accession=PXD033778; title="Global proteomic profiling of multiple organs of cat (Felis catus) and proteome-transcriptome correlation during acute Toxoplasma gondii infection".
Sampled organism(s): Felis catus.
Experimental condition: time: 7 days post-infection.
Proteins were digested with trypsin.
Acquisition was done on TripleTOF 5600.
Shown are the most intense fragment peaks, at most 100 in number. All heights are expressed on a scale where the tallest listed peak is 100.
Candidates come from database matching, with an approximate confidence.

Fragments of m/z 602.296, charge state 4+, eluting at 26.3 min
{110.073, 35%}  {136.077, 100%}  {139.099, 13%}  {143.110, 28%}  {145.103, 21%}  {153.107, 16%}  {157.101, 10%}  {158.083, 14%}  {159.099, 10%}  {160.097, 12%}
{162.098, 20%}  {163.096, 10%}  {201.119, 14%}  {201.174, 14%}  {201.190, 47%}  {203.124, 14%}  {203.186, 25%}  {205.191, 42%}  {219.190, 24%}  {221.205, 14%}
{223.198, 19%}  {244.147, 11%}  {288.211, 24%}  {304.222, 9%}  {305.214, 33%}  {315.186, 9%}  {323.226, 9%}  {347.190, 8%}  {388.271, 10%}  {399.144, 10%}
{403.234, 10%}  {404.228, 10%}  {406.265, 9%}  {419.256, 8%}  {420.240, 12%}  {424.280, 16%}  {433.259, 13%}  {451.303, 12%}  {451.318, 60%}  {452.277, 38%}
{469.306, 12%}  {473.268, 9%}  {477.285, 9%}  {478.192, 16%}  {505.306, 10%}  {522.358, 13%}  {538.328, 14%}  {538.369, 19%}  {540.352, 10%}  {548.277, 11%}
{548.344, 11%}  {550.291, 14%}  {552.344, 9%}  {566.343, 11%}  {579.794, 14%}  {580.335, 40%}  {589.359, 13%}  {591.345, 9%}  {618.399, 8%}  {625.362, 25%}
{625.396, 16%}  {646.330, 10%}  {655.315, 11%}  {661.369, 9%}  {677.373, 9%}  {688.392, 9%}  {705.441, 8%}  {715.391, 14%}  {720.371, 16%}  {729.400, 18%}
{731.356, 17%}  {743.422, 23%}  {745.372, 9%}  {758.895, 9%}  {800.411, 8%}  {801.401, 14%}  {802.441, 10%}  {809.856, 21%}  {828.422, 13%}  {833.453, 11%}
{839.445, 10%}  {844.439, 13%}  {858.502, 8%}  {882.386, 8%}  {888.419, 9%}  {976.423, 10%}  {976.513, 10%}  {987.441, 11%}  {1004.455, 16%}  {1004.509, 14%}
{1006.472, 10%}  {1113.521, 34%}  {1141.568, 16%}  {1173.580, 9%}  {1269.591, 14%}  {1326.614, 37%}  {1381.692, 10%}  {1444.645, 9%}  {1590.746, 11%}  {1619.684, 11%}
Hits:
1. [iTRAQ8plex]-FQYTC[Carbamidomethyl]HQGYEYSSK[iTRAQ8plex]: 99%
Mods: an iTRAQ 8-plex tag on the N-terminus, carbamidomethylation on C5 and an iTRAQ 8-plex tag on K14
Calculated mass: 2405.1572 Da
Backbone bonds with an ion: 8 of 13
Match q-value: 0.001
Protein: Sushi domain-containing protein (CFH, A0ABI7ZF47)
Position in protein: 233-246
Taxon: Felis catus
Neutral mass: 2405.155 Da
Peak annotations:
451.318 y1 +K[iTRAQ8plex]
452.277 b1 +[iTRAQ8plex]-F
580.335 b2 +Q
844.439 b4 +YT
1004.455 b5 +C[Carbamidomethyl]
1269.591 b7 +HQ
1326.614 b8 +G
809.856 b10(2+) +YE
987.441 b5-NH3
882.386 b11-H2O(2+)
424.280 a1
552.344 a2
715.391 a3
399.144 internal TC[Carbamidomethyl]H
478.192 internal QGYE
110.073 Imm-H
136.077 Imm-Y